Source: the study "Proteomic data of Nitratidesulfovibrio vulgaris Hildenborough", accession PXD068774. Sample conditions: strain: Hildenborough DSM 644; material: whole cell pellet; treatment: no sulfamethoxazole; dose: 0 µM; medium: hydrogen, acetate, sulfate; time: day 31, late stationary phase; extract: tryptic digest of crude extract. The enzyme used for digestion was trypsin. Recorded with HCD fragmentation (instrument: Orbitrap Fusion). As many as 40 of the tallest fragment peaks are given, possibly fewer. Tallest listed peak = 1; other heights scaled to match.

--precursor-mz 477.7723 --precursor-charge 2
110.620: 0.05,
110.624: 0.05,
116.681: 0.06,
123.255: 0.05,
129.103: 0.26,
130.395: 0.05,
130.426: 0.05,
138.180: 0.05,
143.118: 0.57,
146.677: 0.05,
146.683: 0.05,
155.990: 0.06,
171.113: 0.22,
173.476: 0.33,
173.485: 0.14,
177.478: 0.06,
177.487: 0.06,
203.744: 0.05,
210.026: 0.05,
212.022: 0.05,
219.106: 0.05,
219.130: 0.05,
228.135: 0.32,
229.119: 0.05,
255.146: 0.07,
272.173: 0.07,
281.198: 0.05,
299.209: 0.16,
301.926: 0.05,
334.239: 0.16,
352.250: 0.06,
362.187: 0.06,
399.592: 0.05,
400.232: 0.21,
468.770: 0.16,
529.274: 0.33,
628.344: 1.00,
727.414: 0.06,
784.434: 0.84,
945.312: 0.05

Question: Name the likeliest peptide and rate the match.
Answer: GLGVVEQPR
Probability correct: 0.99

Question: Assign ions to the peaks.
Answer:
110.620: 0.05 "?",
110.624: 0.05 "?",
116.681: 0.06 "?",
123.255: 0.05 "?",
129.103: 0.26 "?",
130.395: 0.05 "?",
130.426: 0.05 "?",
138.180: 0.05 "?",
143.118: 0.57 "a2",
146.677: 0.05 "?",
146.683: 0.05 "?",
155.990: 0.06 "?",
171.113: 0.22 "b2",
173.476: 0.33 "?",
173.485: 0.14 "?",
177.478: 0.06 "?",
177.487: 0.06 "?",
203.744: 0.05 "?",
210.026: 0.05 "?",
212.022: 0.05 "?",
219.106: 0.05 "?",
219.130: 0.05 "?",
228.135: 0.32 "b3",
229.119: 0.05 "internal-VE",
255.146: 0.07 "y2-NH3",
272.173: 0.07 "y2",
281.198: 0.05 "?",
299.209: 0.16 "?",
301.926: 0.05 "?",
334.239: 0.16 "?",
352.250: 0.06 "?",
362.187: 0.06 "?",
399.592: 0.05 "?",
400.232: 0.21 "y3",
468.770: 0.16 "p-H2O++",
529.274: 0.33 "y4",
628.344: 1.00 "y5",
727.414: 0.06 "y6",
784.434: 0.84 "y7",
945.312: 0.05 "?"

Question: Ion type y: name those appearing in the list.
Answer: y2, y3, y4, y5, y6 and y7.